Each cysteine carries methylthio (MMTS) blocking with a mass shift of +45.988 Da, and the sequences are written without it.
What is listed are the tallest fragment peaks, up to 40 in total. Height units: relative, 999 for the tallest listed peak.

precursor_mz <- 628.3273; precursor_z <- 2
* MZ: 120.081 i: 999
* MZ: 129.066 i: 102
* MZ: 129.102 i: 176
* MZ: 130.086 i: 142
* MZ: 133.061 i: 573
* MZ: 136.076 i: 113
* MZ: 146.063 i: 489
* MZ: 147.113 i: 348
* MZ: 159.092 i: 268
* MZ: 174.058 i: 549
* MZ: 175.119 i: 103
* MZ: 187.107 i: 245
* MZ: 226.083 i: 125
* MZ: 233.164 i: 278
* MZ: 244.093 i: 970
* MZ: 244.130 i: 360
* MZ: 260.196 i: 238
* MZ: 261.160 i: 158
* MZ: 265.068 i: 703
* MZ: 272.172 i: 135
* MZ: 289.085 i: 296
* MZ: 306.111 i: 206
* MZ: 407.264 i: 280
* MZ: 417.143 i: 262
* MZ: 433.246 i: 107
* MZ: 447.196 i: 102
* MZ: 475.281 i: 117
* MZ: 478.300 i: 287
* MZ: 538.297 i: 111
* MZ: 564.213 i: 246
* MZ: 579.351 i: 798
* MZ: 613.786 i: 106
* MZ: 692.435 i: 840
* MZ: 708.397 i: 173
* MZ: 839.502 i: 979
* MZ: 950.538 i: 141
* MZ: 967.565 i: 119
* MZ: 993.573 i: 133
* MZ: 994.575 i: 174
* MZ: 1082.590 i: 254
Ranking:
1. (ac)-MDQFITAFLK | 99%
PTMs: acetylation on the N-terminus | Precursor error: +6.5 ppm | Intensity explained: 71% | Bonds covered: 9 of 9 | Taxon: Rattus norvegicus | Precursor neutral mass: 1254.640 Da
Interpreted peaks:
120.081 → immonium F
129.102 → y1-H2O
130.086 → y1-NH3
146.063 → a1
147.113 → y1
174.058 → b1
233.164 → int FI-CO
244.093 → int DQ
260.196 → y2
261.160 → int FI
289.085 → b2
407.264 → y3
417.143 → b3
433.246 → int FITA
475.281 → y8-H2O++
478.300 → y4
564.213 → b4
579.351 → y5
692.435 → y6
839.502 → y7
950.538 → y8-NH3
967.565 → y8
1082.590 → y9

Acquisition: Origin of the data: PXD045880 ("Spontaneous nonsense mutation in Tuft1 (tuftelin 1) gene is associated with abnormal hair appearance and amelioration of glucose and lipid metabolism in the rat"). The sample was taken from Rattus norvegicus. Conditions of this sample: strain: BXH6 recombinant inbred; material: liver; genotype: Tuft1 nonsense mutant. The protease here was trypsin. These are HCD spectra acquired on Orbitrap Exploris 480.